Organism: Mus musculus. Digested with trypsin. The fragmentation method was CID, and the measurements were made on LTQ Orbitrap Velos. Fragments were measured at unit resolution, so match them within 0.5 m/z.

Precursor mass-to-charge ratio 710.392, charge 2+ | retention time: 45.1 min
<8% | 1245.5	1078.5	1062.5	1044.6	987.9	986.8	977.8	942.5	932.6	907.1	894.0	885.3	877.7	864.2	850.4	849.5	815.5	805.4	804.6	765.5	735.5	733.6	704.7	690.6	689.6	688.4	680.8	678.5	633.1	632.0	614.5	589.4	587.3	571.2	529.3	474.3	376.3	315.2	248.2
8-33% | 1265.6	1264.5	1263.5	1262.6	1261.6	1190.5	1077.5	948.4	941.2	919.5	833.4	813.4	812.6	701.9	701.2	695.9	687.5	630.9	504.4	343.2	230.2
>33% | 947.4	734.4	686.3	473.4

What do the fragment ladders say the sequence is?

The neutral mass calculated from the precursor m/z 710.392 and charge 2+ is 1418.769 Da.

From a start of water plus a proton (19.018), the y ions read from the C-terminal end:
y1 376.3: +357.3 = K(+229.16)
y2 473.4: +97.1 = P
y3 587.3: +113.9 = N
y4 734.4: +147.1 = F
y5 849.5: +115.1 = D
y6 1077.5: +228.0 = C(+125.05)
What is left from the last y ion to MH+: 342.3 = L/I with the terminal +229.16

b ladder (N-terminus first), start = proton (1.007):
b1 343.2: +342.2 = L/I with the terminal +229.16
b2 571.2: +228.0 = C(+125.05)
b3 686.3: +115.1 = D
b4 833.4: +147.1 = F
b5 947.4: +114.0 = N
b6 1044.6: +97.2 = P
Subtracting water and the last b ion from MH+: 357.2 = K(+229.16)

Spectrum assigned to [TMT6plex]-LC[Nethylmaleimide]DFNPK[TMT6plex] (calc. 1418.763 Da). The mass differences alone cannot distinguish L from I.

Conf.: secure
Fragment matches: 315.2 a1; 343.2 b1; 376.3 y1; 473.4 y2; 474.3 y2 M+1; 571.2 b2; 587.3 y3; 686.3 b3; 687.5 b3 M+1; 701.2 parent-H2O²⁺; 734.4 y4; 735.5 y4 M+1; 815.5 b4-H2O; 833.4 b4; 849.5 y5; 850.4 y5 M+1; 919.5 a5; 947.4 b5; 948.4 b5 M+1; 1044.6 b6; 1077.5 y6; 1078.5 y6 M+1